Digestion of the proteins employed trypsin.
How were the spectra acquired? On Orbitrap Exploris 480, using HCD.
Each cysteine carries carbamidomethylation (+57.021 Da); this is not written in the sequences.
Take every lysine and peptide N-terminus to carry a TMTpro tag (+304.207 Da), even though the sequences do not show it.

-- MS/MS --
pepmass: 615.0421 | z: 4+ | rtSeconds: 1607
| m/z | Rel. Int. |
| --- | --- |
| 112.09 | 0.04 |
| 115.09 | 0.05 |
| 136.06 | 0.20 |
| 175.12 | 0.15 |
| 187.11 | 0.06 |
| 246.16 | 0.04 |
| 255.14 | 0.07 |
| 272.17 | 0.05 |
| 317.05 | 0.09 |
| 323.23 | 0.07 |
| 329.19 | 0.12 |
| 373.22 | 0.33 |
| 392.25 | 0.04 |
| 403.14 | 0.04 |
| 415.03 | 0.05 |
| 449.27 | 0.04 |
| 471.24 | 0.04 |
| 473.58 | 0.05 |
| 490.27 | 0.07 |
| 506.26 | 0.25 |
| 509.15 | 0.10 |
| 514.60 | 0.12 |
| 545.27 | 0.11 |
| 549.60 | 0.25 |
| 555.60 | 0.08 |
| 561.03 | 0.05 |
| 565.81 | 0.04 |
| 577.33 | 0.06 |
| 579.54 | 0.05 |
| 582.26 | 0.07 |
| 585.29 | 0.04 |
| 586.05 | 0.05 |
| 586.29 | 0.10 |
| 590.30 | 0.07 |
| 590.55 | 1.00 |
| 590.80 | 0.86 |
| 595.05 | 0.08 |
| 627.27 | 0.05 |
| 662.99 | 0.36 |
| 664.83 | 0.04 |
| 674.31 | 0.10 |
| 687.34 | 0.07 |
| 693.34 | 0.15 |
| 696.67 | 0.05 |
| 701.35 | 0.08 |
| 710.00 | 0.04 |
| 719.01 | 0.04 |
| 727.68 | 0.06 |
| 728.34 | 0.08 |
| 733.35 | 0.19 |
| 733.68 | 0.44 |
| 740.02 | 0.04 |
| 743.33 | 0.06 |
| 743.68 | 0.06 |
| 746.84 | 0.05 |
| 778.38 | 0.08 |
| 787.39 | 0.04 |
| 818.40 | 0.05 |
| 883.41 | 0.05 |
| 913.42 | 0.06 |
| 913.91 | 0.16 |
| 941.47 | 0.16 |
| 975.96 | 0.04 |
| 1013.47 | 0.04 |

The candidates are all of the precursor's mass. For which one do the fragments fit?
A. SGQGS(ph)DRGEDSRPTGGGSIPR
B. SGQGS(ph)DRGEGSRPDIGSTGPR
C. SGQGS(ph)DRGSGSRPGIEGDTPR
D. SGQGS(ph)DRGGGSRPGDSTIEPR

Which one? C, SGQGS(ph)DRGSGSRPGIEGDTPR.

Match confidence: very high, 98%
Fragment annotation: prec-H3PO4 4+ (590.55); prec-H3PO4 4+ isotope (590.80); y3 (373.22); y9 (941.47); y1 (175.12); y14 2+ (693.34); y15 3+ (514.60); y5 (545.27); y6 (674.31); y2-NH3 (255.14); b3 (577.33); y2 (272.17); b6-H3PO4 (818.40); y13 2+ (664.83); int(EGDT) (403.14); b2 (449.27); b1 (392.25); y9 2+ (471.24); y7 (787.39); imm(R-NH3) (112.09)